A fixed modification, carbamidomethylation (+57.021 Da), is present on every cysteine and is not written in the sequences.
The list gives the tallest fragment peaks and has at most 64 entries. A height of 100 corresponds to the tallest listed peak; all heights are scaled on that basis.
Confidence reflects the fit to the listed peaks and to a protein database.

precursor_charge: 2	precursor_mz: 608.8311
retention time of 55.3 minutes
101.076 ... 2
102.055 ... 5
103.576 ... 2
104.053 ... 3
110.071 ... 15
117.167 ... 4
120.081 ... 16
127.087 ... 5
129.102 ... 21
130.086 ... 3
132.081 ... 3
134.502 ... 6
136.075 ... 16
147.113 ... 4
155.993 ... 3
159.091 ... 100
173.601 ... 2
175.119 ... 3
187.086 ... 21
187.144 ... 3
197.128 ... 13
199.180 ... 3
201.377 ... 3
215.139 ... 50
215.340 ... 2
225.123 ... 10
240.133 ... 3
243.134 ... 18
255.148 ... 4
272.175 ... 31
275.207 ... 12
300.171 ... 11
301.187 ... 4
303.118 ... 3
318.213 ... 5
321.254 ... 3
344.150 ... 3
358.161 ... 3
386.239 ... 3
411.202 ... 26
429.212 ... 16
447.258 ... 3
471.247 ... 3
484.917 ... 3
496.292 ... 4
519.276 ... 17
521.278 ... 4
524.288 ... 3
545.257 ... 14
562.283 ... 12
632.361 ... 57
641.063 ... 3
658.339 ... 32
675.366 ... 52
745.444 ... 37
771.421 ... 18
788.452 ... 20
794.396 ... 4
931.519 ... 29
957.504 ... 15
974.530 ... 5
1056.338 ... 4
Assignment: ELWIIDEK(carb)K, fairly high, 90%
Modifications: carbamylation on K8; Molecular formula: C56H89N13O17; Intensity explained: 60%; Bonds covered: 7 of 8; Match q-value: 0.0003; Protein match: Electron transfer flavoprotein-ubiquinone oxidoreductase, mitochondrial (Etfdh, Q921G7); Precursor neutral mass: 1215.648 Da
What each peak is: {"y1": 147.113, "y2": 318.213, "y3": 447.258, "y4": 562.283, "y5": 675.366, "y6": 788.452, "y7": 974.530, "b2": 243.134, "b3": 429.212, "y1-H2O": 129.102, "y1-NH3": 130.086, "y2-NH3": 301.187, "y4-NH3": 545.257, "y5-NH3": 658.339, "y6-NH3": 771.421, "y7-NH3": 957.504, "b2-H2O": 225.123, "b3-H2O": 411.202, "b4-H2O": 524.288, "a1": 102.055, "a2": 215.139, "int(LW-CO)": 272.175, "int(LW)": 300.171, "int(IDE)": 358.161, "int(IIDE)": 471.247, "imm. W": 159.091}

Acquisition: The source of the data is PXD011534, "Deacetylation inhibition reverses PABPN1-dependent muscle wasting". Species: Mus musculus. The study asks how reduced PABPN1 levels cause muscle wasting by comparing proteome and acetylome of mouse muscles expressing shRNA against PABPN1 with control muscles. Acetylated peptides were enriched with anti-acetyl-lysine beads and analysed alongside total proteomes. Conditions of this sample: genotype: PABPN1 knockdown (shRNA); extract: acetyl-lysine peptide enrichment. Digestion of the proteins employed trypsin. What were the spectra measured on? Q Exactive.